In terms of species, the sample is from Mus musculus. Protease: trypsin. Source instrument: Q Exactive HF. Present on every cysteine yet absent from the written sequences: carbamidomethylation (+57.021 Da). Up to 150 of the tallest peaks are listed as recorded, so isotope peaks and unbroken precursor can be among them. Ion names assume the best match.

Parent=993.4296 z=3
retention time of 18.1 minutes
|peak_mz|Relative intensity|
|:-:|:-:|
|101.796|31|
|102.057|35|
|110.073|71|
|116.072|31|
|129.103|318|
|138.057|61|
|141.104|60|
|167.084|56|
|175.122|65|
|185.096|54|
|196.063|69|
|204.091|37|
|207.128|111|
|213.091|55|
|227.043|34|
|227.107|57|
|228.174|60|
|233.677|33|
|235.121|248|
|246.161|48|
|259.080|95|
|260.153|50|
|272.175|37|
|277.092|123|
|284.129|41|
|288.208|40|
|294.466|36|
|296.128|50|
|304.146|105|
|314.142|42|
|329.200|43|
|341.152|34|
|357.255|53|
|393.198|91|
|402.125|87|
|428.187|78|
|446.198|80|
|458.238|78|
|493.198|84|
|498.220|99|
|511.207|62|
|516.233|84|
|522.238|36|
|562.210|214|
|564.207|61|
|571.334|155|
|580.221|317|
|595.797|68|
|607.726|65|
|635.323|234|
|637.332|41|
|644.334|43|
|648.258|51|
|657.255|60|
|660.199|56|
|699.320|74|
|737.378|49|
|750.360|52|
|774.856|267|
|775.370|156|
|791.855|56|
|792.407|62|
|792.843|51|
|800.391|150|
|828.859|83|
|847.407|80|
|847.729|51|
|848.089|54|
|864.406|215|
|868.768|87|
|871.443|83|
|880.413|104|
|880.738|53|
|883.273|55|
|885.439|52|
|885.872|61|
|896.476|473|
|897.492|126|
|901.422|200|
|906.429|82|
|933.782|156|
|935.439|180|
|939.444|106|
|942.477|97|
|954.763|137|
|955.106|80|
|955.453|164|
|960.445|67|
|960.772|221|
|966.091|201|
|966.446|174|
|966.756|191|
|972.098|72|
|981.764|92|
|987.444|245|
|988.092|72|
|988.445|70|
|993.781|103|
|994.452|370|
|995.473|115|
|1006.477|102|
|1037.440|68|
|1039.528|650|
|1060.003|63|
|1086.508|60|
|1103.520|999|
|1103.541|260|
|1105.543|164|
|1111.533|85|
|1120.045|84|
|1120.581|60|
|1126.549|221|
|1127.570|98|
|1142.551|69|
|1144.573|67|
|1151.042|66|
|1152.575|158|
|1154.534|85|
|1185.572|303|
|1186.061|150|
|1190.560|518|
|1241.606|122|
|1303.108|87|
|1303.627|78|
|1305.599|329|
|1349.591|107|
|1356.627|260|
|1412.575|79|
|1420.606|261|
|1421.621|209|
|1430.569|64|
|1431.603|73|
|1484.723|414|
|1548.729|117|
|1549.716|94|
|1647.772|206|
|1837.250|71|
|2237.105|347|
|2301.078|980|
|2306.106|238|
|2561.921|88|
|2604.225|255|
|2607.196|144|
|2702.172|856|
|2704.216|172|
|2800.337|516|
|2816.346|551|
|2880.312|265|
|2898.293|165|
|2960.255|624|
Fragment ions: y1 +R (175.122), y2 +A (246.161), y3 +M[+15.9949] (393.198), y4 +E (522.238), y5 +L (635.323), y6 +D (750.360), y7 +N (864.406), y8 +A (935.439), y9 +A (1006.477), y10 +P (1103.520), y11 +S (1190.560), y12 +D (1305.599), y13 +D (1420.606), y14 +K (1548.729), y14^2 (774.856), y15 +V (1647.772), y22 (2301.078), y22^2 (1151.042), y25 +PHS[+79.9663] (2702.172), b2 +EM[+15.9949] (277.092), b4 +PH (511.207), b13 (1430.569), y4-64 (458.238), y7-64 (800.391), y9-64 (942.477), y10-64 (1039.528), y10-17 (1086.508), y11-64 (1126.549), y22-17^2 (1142.551), y23-98^2 (1185.572), y25-98 (2604.225), b2-18 (259.080), b4-18 (493.198), b5-98 (580.221), b5-18 (660.199), b10-18^2 (564.207), b11-18^2 (607.726), b12-18^2 (657.255), b13-18 (1412.575), b16-18^2 (885.872), a1 (102.057), precursor-98^3 (960.772), precursor-64^3 (972.098), precursor-18^3 (987.444), immonium H (110.073), y13+i (1421.621)
Best candidate: EM[+15.9949]PHS[+79.9663]PSGPESVVKDDSPAANDLEM[+15.9949]AR
How sure: confident, 98%
Elemental formula: C118H189N34O50PS2; Calculated mass: 2977.2471 Da; Precursor mass error: +6.7 ppm; Observed mass: 2977.267 Da; Stretches of unproven order: E1-M2, P3-H4, P6-V12